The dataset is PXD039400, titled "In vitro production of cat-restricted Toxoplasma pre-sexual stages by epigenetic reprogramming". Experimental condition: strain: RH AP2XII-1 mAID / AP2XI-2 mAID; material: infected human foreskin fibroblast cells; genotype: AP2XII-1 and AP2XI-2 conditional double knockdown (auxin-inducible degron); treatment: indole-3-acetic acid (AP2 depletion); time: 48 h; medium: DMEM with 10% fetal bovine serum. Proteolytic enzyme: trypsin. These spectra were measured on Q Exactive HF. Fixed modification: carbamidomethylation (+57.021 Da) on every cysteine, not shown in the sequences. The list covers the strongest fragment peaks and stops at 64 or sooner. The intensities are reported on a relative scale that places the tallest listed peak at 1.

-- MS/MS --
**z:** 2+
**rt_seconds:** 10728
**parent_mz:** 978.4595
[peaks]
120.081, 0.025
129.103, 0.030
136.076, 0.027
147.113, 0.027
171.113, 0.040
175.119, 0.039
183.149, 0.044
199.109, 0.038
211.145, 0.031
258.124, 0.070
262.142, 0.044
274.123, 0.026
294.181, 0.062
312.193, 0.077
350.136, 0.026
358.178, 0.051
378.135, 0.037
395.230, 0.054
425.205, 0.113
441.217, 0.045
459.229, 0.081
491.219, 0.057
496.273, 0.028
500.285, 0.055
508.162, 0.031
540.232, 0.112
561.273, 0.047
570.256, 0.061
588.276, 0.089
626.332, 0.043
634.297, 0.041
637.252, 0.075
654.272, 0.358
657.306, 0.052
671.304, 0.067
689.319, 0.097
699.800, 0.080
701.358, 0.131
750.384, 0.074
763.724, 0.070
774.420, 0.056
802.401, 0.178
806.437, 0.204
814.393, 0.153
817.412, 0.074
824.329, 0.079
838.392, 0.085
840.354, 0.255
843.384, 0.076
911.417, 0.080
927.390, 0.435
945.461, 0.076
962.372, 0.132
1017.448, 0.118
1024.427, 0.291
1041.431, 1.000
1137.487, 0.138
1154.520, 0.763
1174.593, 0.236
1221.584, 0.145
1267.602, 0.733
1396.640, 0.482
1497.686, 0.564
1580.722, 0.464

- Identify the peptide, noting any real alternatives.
  TPIM[Oxidation]TELINSWNDYDK - 99%

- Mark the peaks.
  147.113: y1, 262.142: y2, 425.205: y3, 540.232: y4, 654.272: y5, 840.354: y6, 927.390: y7, 1041.431: y8, 1154.520: y9, 1267.602: y10, 634.297: y10(2+), 1396.640: y11, 1497.686: y12, 199.109: b2, 312.193: b3, 459.229: b4, 689.319: b6, 802.401: b7, 129.103: y1-H2O, 637.252: y5-NH3, 1137.487: y9-NH3, 1580.722: y13-CH4SO, 294.181: b3-H2O, 395.230: b4-CH4SO, 441.217: b4-H2O, 671.304: b6-H2O, 171.113: a2, 183.149: int. PI-CO, 211.145: int. PI, 358.178: int. PIM[Oxidation], 378.135: int. M[Oxidation]TE, 491.219: int. IM[Oxidation]TE, 588.276: int. PIM[Oxidation]TE, 701.358: int. PIM[Oxidation]TEL, 136.076: immonium Y

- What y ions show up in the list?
  y1, y2, y3, y4, y5, y6, y7, y8, y9, y10, y11 and y12.

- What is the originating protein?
  Anonymous antigen-1 (TGVEG_312630, A0A125YHE8, Toxoplasma gondii), residues 1838 to 1853 (other genes whose proteins hold it: 1).

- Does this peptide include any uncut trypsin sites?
  Zero.